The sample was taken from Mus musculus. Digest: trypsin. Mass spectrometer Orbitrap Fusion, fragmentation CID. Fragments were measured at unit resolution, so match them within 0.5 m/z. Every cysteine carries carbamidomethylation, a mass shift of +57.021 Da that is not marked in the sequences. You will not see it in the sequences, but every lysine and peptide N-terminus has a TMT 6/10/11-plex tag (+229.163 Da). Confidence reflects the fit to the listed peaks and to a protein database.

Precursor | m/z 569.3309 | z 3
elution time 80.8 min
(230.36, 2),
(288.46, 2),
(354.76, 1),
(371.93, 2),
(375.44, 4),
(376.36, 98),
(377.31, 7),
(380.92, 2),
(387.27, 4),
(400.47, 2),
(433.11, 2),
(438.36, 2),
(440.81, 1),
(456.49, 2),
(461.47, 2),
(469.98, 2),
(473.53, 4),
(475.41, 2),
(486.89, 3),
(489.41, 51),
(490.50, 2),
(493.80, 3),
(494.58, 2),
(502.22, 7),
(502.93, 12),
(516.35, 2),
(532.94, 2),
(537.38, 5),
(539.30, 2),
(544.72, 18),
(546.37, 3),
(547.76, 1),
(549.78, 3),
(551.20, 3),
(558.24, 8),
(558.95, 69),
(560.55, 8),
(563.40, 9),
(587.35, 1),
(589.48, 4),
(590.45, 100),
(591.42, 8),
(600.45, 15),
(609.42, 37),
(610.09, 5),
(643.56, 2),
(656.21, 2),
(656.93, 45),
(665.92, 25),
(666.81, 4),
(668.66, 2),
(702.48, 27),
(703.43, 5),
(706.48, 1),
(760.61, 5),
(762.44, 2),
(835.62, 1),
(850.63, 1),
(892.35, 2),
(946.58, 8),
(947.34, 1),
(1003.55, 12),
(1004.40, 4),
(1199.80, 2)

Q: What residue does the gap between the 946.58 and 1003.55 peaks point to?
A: For a gap of 56.97, the match is glycine (G), with residue mass 57.02.

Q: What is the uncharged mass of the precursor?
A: 1704.971 Da, from (m/z − 1.00728) × 3.

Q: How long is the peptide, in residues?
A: Peptide length = 11 residues.

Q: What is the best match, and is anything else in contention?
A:
  ITEEPM(ox)GITLK: 0.99

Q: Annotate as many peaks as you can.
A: 376.36 is y1 | 377.31 is y1 13C | 400.47 is b5^2 | 489.41 is y2 | 490.50 is y2 13C | 502.22 is b7^2 | 502.93 is y7^2 | 558.95 is b8^2 | 563.40 is precursor-H2O^3 | 590.45 is y3 | 591.42 is y3 13C | 600.45 is b9-H2O^2 | 609.42 is b9^2 | 656.93 is b10-H2O^2 | 665.92 is b10^2 | 702.48 is b4 | 760.61 is y5 | 946.58 is b6 | 1003.55 is b7 | 1004.40 is b7 13C

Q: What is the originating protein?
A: 55 kDa erythrocyte membrane protein (Mpp1, P70290), residues 77 to 87.